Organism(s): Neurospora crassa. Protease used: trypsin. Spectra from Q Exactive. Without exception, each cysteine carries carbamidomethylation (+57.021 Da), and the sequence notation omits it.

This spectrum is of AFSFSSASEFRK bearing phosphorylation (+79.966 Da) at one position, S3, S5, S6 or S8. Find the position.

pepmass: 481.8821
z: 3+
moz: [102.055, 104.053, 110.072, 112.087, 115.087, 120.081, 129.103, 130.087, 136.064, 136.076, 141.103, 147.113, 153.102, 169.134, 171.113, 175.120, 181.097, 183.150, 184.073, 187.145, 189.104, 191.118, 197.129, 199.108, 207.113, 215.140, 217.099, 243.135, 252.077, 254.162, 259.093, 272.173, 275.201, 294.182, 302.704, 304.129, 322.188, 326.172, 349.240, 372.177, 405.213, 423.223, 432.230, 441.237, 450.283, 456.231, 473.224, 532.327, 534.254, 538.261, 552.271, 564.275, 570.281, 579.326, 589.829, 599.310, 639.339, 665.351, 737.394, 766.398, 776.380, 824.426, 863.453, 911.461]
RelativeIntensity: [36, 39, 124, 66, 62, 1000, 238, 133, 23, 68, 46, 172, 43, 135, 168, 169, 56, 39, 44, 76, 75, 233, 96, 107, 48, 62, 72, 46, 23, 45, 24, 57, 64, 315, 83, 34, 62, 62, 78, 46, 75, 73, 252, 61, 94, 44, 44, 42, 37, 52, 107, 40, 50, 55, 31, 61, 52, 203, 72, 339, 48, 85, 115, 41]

The residue carrying it is S3: AFS[Phospho]FSSASEFRK. Evidence: y8++ at 456.231 and y8 at 911.461. Fits S3. Does not fit S5. For y8++ at 456.231, y7 at 824.426 and y8 at 911.461, S3 gives a match and placement on S6 gives none. A modification at S3 accounts for y8++ at 456.231, y6 at 737.394 and y7 at 824.426, whereas one at S8 does not.

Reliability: 98%
Labelled peaks: E immonium at 102.055; R-NH3 immonium at 112.087; F immonium at 120.081; y1-H2O at 129.103; y1-NH3 at 130.087; y1 at 147.113; a2 at 191.118; y3 at 450.283; y8++ at 456.231; y10-H3PO4++ at 564.275; y4 at 579.326; y6 at 737.394; y7 at 824.426; y8 at 911.461